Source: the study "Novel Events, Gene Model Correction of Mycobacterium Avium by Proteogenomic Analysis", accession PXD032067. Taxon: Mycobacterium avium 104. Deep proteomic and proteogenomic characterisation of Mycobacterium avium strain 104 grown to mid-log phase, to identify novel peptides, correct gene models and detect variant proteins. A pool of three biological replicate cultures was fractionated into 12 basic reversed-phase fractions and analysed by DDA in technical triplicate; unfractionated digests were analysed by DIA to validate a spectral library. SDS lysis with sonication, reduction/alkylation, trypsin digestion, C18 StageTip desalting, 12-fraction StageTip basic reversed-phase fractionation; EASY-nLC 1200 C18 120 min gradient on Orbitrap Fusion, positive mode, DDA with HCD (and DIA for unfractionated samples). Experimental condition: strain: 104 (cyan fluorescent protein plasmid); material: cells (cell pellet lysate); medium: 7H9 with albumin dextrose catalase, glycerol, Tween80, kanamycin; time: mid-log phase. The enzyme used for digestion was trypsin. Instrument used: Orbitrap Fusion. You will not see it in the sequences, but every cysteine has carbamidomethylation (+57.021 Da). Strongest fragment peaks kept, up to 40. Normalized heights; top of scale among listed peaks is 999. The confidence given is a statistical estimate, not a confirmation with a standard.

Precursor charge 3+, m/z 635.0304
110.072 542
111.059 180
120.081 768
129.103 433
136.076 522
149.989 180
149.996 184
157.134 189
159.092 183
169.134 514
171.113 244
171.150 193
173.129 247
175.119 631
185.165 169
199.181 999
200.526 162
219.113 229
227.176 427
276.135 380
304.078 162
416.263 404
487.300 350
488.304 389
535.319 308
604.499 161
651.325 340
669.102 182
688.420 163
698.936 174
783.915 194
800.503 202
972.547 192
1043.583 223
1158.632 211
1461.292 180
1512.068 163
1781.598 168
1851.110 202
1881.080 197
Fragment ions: 175.119 (y1 +R), 416.263 (y4 +GLA), 487.300 (y5 +A), 800.503 (y8 +LSL), 972.547 (y10 +GD), 1043.583 (y11 +A), 227.176 (b2 +LL), 199.181 (a2), 110.072 (Imm-H)
Assignment: LLSPVVHNAGDLSLAGLAR
Estimated probability: 90%
Lower-ranked matches: none
Modified residues: none; Calculated mass: 1902.0687 Da; Precursor error: +0.4 ppm; Share of listed intensity explained: 33%; Backbone bonds with an ion: 7 of 18; Cleavage: one end was not made by the enzyme; Residues whose order the peaks leave open: S3-N8, G10-D11, L12-L14, G16-A18